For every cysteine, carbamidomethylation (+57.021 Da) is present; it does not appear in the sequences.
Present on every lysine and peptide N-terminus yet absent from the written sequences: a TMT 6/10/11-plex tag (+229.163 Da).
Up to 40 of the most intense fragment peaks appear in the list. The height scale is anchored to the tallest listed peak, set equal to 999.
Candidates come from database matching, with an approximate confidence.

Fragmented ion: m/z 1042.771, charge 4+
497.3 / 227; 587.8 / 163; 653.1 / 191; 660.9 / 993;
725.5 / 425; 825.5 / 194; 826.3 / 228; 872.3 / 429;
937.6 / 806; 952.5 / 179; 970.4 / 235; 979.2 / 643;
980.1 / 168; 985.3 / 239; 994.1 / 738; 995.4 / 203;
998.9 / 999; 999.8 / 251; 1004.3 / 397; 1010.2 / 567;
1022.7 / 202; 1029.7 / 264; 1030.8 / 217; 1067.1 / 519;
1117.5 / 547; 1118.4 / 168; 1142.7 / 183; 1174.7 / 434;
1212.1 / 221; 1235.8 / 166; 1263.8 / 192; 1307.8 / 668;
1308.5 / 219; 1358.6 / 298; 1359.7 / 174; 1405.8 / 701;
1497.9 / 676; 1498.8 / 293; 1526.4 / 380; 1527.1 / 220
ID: unassigned
Observed mass: 4167.055 Da

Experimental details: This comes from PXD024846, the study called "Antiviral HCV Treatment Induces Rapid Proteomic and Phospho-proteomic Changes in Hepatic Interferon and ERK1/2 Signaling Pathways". Sample species: Homo sapiens. For these measurements the instrument was Orbitrap Fusion. MS2 resolution: low (0.5 m/z tolerance).